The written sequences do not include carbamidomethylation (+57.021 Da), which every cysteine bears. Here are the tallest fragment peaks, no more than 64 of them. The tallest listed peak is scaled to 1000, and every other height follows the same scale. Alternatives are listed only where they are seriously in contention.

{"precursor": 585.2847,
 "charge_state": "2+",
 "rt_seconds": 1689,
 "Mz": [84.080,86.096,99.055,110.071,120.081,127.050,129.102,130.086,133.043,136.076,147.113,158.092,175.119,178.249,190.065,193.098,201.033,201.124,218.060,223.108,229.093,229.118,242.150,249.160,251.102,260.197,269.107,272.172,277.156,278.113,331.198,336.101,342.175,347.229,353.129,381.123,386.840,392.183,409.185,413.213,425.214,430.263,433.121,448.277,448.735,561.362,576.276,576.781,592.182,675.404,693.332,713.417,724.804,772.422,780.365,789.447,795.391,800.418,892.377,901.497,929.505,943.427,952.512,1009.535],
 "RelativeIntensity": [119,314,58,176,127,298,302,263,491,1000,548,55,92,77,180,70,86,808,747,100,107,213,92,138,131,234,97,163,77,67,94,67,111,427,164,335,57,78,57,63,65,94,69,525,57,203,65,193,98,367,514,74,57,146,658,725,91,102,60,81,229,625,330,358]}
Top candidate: CGYNNITSLK (99%)
Modified residues: only the fixed ones; Chemical formula: C49H80N14O17S; Monoisotopic mass: 1168.5547 Da; Explained intensity: 63%; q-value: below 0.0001
Assignments:
y1: 147.113
y2: 260.197
y3: 347.229
y4: 448.277
y5: 561.362
y6: 675.404
y7: 789.447
y8: 952.512
y9: 1009.535
b2: 218.060
b3: 381.123
y1-18: 129.102
y1-17: 130.086
y4-18: 430.263
y7-17: 772.422
b5-17: 592.182
a1: 133.043
a2: 190.065
a3: 353.129
parent-18^2: 576.276
internal SL: 201.124
internal NN: 229.093
internal YN: 278.113
internal NNI: 342.175
imm(K-17): 84.080
imm(L/I): 86.096
imm(Y): 136.076

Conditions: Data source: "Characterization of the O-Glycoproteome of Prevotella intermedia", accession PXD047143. The sample was sourced from Prevotella intermedia ATCC 25611 = DSM 20706. Sample details: strain: ATCC 25611. Proteolysis was carried out with trypsin. The peptides were measured on Orbitrap Fusion Lumos.